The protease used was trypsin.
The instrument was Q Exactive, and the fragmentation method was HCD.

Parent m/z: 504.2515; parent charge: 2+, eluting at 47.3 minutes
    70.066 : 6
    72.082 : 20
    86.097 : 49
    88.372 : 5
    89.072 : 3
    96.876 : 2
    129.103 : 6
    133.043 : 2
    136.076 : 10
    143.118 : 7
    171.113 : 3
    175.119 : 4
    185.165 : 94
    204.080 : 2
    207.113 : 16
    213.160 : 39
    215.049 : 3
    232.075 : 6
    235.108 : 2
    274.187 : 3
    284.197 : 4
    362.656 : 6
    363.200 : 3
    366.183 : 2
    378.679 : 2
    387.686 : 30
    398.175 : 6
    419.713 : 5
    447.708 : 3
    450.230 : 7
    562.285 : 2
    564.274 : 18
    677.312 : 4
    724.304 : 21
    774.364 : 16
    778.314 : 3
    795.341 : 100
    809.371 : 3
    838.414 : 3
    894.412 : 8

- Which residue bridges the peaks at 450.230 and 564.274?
  Observed 114.044, residue mass 114.043, matched to asparagine (N).

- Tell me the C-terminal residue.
  Arginine, symbol R.

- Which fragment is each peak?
  175.12  y1 +R
363.20  y3 +TS
450.23  y4 +S
564.27  y5 +N
724.30  y6 +C[Carbamidomethyl]
362.66  y6^2+
795.34  y7 +A
398.18  y7^2+
894.41  y8 +V
447.71  y8^2+
213.16  b2 +LV
284.20  b3 +A
778.31  y7-NH3
185.17  a2
143.12  internal-VA-CO
171.11  internal-VA
204.08  internal-AC[Carbamidomethyl]-CO
232.08  internal-AC[Carbamidomethyl]
72.08  Imm-V
86.10  Imm-L/I
133.04  Imm-C(cam)

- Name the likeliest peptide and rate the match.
  LVAC[Carbamidomethyl]NSTSR
Match probability: 0.99